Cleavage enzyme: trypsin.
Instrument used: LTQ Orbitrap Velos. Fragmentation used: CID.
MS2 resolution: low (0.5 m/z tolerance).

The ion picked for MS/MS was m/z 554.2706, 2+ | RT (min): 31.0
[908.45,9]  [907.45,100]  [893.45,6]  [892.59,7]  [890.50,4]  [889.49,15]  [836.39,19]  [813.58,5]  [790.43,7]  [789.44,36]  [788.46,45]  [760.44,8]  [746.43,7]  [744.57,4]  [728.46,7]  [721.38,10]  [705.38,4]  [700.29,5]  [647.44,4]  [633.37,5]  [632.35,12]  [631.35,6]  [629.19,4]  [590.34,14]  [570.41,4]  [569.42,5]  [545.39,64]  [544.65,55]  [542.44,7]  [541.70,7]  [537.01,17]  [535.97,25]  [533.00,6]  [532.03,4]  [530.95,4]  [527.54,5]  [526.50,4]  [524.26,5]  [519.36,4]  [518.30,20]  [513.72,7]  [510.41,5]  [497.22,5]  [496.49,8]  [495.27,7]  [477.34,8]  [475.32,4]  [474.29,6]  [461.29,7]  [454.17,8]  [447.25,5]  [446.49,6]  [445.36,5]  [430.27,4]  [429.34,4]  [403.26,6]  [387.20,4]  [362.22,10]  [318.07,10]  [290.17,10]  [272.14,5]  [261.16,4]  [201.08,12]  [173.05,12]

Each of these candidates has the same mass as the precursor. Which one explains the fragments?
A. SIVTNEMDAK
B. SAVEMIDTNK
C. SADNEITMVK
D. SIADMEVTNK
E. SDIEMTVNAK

D: SIADMEVTNK. Matched b and y ions per candidate: 5 for A, 11 for B, 2 for C, 15 for D and 4 for E.

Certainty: 99%
Fragment ions:
  261.16 y2 +NK
  362.22 y3 +T
  461.29 y4 +V
  590.34 y5 +E
  721.38 y6 +M
  836.39 y7 +D
  907.45 y8 +A
  454.17 y8++
  201.08 b2 +SI
  272.14 b3 +A
  387.20 b4 +D
  518.30 b5 +M
  647.44 b6 +E
  746.43 b7 +V
  889.49 y8-H2O
  629.19 b6-H2O
  173.05 a2
  545.39 precursor-H2O++
  519.36 b5 isotope
  908.45 y8 isotope